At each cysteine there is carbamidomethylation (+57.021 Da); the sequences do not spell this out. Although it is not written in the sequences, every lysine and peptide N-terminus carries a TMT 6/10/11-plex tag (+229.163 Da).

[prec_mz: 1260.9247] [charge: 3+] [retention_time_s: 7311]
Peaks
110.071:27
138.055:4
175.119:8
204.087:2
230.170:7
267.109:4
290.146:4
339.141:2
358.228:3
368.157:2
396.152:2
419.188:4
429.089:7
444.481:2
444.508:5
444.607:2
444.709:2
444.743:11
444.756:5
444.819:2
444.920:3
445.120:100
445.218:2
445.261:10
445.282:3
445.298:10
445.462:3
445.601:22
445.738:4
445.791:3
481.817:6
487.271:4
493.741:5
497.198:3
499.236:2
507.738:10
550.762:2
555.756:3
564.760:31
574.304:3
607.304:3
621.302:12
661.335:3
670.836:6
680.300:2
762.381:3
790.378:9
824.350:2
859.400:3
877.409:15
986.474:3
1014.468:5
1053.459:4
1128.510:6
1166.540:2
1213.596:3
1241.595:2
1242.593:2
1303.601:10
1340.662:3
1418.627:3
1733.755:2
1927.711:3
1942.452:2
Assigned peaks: imm. H = 110.071; y(1) = 175.119; intact tag = 230.170; int. EH = 267.109; y(2) = 290.146; int. SHN = 339.141; b(1) = 358.228; int. TEH = 368.157; int. EHE = 396.152; y(3) = 419.188; b(2) = 487.271; int. TEHE = 497.198; b(7)++ = 507.738; b(8)-H2O++ = 555.756; b(8)++ = 564.760; b(3) = 574.304; b(9)++ = 621.302; b(4) = 661.335; b(10)++ = 670.836; a(5) = 762.381; b(5) = 790.378; y(6) = 824.350; b(6)-H2O = 859.400; b(6) = 877.409; a(7) = 986.474; b(7) = 1014.468; y(8) = 1053.459; b(8) = 1128.510; y(9) = 1166.540; a(9) = 1213.596; b(9) = 1241.595; b(9) 13C = 1242.593; y(10) = 1303.601; b(10) = 1340.662; y(11) = 1418.627
Top candidate: QESSESHNIVITEHEVAQDDHLTQQYNEDR (confidence 0.99)
Modifications: only the fixed ones
Calculated mass: 3779.7462 Da
Intensity explained: 48%
Cleavages seen: 18 of 29
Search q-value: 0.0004
Organism: Homo sapiens

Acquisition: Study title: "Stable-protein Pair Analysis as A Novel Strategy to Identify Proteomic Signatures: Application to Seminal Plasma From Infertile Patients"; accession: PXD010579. The sample was obtained from Homo sapiens. Recorded for this sample: material: seminal plasma. Digested with trypsin. Mass spectrometer: LTQ Orbitrap Velos. Fragmentation method: HCD.